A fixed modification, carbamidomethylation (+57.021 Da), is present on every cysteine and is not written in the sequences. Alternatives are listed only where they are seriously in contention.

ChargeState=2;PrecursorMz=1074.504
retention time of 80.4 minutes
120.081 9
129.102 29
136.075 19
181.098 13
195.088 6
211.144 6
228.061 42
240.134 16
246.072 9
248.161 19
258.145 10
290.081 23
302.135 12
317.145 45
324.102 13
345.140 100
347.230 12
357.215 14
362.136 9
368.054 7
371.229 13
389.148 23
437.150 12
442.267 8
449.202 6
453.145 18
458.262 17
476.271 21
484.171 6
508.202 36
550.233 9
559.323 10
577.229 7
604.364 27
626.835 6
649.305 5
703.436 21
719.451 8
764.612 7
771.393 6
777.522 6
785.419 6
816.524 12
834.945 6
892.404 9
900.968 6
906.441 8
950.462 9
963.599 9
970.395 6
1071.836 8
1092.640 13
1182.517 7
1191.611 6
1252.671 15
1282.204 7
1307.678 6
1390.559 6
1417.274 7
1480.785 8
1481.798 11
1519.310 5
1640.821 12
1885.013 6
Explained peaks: 345.140 (b3), 317.145 (a3), 228.061 (b2-H2O), 508.202 (b4), 129.102 (y1-H2O), 604.364 (y5), 290.081 (internal-CE), 389.148 (internal-CEV), 703.436 (y6), 476.271 (y4), 136.075 (Imm-Y), 248.161 (y2), 453.145 (internal-YCE), 458.262 (y4-H2O), 240.134 (internal-KE-H2O), 1252.671 (y10), 357.215 (internal-VKE), 1092.640 (y9), 324.102 (internal-YC), 437.150 (internal-CEF), 347.230 (y3), 1640.821 (y13), 816.524 (y7), 1481.798 (y12 13C), 258.145 (internal-KE), 120.081 (Imm-F), 550.233 (internal-CEFL), 892.404 (b14-H2O 2+), 246.072 (b2), 963.599 (y8), 1480.785 (y12), 626.835 (y10 2+)
Proposed peptide: [Carbamyl]-SDVYCEVCEFLVKEVTK
Confidence in the match: 99%
Alternatives: none close
Chemical formula: C93H146N22O32S2
Monoisotopic mass: 2146.9915 Da
Source protein: Prosaposin (PSAP, P07602)
Position in protein: 311-327
Precursor neutral mass: 2146.993 Da
Order not shown by the fragments: S1-D2, E6-V7, T16-K17

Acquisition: Organism(s): Homo sapiens. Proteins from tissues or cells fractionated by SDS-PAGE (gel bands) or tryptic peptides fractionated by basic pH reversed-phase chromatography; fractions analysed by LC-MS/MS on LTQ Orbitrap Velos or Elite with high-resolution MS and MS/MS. The sample: clinical group: histologically normal; time: fetal; material: ovary; extract: basic reversed-phase peptide fractionation; method: basic reversed-phase fractionation, LTQ Orbitrap Elite; fraction: 18. Enzyme: trypsin. For these spectra the fragmentation method was HCD.